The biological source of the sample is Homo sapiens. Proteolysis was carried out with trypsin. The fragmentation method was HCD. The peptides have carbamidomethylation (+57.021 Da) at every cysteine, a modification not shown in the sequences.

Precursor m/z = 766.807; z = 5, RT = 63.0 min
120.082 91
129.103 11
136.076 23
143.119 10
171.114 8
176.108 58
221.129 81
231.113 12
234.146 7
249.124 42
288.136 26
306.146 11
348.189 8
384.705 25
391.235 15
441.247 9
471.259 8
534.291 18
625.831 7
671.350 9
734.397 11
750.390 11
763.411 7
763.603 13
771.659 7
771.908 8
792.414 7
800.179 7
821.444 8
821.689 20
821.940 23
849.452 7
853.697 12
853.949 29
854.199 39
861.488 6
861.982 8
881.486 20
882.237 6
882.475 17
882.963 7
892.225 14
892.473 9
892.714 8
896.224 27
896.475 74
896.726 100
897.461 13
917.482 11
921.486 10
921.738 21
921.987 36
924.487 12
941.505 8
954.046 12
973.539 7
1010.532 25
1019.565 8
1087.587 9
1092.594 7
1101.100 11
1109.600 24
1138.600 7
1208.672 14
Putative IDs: {"FTGLESIFRAVNYMYMGKNTGKIVVELPHSVNSK": "90%"}
Mods: none | Monoisotopic mass: 3828.9695 Da | Intensity explained: 44% | Bond coverage: 15 of 33 | Neutral mass: 3828.999 Da | Residues whose order the peaks leave open: F1-T2, L4-M14, G17-K18, N19-I23, S30-V31, S33-K34
Interpreted peaks: 234.146 y2, 348.189 y3, 534.291 y5, 671.350 y6, 384.705 y7++, 881.486 y8, 441.247 y8++, 1010.532 y9, 1109.600 y10, 1208.672 y11, 861.488 y16++, 954.046 y18++, 1019.565 y19++, 1101.100 y20++, 734.397 y20+++, 249.124 b2, 306.146 b3, 129.103 y1-H2O, 750.390 y7-H2O, 231.113 b2-H2O, 288.136 b3-H2O, 221.129 a2, 143.119 int(GL-CO), 171.114 int(GL), 120.082 immonium F, 136.076 immonium Y, 861.982 y16++ isotope